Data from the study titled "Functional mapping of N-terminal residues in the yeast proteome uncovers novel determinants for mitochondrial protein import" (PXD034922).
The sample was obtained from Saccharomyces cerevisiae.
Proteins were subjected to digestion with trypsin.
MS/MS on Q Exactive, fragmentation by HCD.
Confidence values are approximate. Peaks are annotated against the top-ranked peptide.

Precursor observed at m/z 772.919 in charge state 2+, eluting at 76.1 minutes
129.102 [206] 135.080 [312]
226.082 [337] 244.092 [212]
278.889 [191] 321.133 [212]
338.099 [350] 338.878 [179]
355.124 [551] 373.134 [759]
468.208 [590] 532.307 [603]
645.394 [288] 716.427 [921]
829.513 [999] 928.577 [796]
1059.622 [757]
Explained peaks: 532.307 -> y5, 645.394 -> y6 +L, 716.427 -> y7 +A, 829.513 -> y8 +L, 928.577 -> y9 +V, 1059.622 -> y10 +M, 244.092 -> b2 +EN, 373.134 -> b3 +E, 129.102 -> y1-H2O, 226.082 -> b2-H2O, 355.124 -> b3-H2O, 468.208 -> b4-H2O
Sequences that fit: {"ENELMVLALSNLAK": "confident, 99%"}
Monoisotopic mass: 1543.8280 Da; Intensity explained: 85%; Backbone bonds with an ion: 8 of 13; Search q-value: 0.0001; Order not shown by the fragments: E1-N2, S10-K14